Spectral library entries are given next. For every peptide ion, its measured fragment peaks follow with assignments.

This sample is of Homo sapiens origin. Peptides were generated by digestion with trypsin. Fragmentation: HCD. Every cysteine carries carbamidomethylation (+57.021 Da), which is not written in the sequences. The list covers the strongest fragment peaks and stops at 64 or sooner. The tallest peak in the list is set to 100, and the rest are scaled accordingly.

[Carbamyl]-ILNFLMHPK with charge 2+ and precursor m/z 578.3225
• 84.081 = 6 = imm(K-NH3)
• 86.097 = 96 = imm(L/I)
• 87.045 = 7
• 89.060 = 22
• 102.068 = 2
• 103.039 = 2
• 104.054 = 2 = imm(M)
• 110.072 = 19 = imm(H)
• 120.081 = 19 = imm(F)
• 127.086 = 2
• 129.102 = 100 = a1
• 130.087 = 6 = y1-NH3
• 132.102 = 2
• 133.086 = 21
• 136.076 = 8
• 143.118 = 8
• 147.112 = 10 = y1
• 157.097 = 64 = b1
• 166.086 = 7
• 171.113 = 2
• 175.119 = 3
• 177.112 = 8
• 183.113 = 2
• 199.181 = 14
• 221.137 = 2
• 225.160 = 2
• 226.154 = 2 = y2-H2O
• 227.175 = 8
• 228.135 = 9 = LN internal
• 234.123 = 3 = NF-CO internal
• 235.119 = 2 = HP internal
• 244.166 = 34 = y2
• 262.118 = 2 = NF internal
• 269.107 = 3 = MH internal
• 270.181 = 13 = b2
• 341.217 = 5
• 363.213 = 3 = y3-H2O
• 375.203 = 6 = LNF internal
• 381.224 = 15 = y3
• 382.190 = 6 = LMH internal
• 384.224 = 7 = b3
• 469.244 = 2
• 488.289 = 2 = LNFL internal
• 500.278 = 3 = y8++
• 501.272 = 2
• 512.264 = 16 = y4
• 514.259 = 2
• 529.257 = 3 = FLMH internal
• 531.292 = 7 = b4
• 615.304 = 3
• 625.347 = 18 = y5
• 643.299 = 8
• 728.381 = 3
• 731.604 = 2
• 752.470 = 2
• 756.383 = 3
• 772.418 = 18 = y6
• 869.429 = 2 = y7-NH3
• 886.295 = 2
• 886.461 = 27 = y7
• 897.455 = 2
• 982.523 = 6 = y8-NH3
• 986.575 = 2
• 999.541 = 15 = y8
Reliability: 99%